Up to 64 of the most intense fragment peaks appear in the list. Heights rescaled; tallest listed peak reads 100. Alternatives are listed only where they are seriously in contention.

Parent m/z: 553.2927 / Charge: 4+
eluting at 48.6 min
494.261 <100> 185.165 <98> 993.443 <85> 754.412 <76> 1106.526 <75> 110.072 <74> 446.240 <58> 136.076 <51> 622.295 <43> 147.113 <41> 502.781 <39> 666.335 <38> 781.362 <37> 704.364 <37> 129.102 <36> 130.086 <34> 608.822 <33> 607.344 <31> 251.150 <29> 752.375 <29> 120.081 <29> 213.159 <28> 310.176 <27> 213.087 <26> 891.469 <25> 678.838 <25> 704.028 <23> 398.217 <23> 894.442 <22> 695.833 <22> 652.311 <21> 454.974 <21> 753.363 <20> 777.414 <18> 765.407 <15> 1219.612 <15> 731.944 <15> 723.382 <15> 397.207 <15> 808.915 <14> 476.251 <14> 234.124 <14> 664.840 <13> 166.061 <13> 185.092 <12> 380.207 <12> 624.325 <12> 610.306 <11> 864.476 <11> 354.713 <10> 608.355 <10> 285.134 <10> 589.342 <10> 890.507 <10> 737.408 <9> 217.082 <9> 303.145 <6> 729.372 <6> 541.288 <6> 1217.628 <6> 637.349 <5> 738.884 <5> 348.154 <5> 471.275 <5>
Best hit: GSIFKGFQEPDIHFLPSYK (0.90)
PTMs: none
Chemical formula: C106H152N24O28
Calculated monoisotopic mass: 2209.1208 Da
Error: +9.4 ppm
Share of listed intensity explained: 48%
Cleavages seen: 9 of 18
Explained peaks: 110.072 (Imm-H), 120.081 (Imm-F), 129.102 (y1-H2O), 130.086 (y1-NH3), 136.076 (Imm-Y), 147.113 (y1), 185.092 (PS internal), 213.087 (PD internal), 251.150 (IH internal), 285.134 (HF internal), 310.176 (y2), 348.154 (PSY internal), 397.207 (y3), 398.217 (IHF internal), 446.240 (y7++), 476.251 (y4-H2O), 494.261 (y4), 502.781 (y8++), 607.344 (y5), 608.822 (y10++), 723.382 (PDIHFL internal), 754.412 (y6), 891.469 (y7)

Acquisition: Source species: Homo sapiens. The protease used was trypsin. Method used for fragmentation: HCD.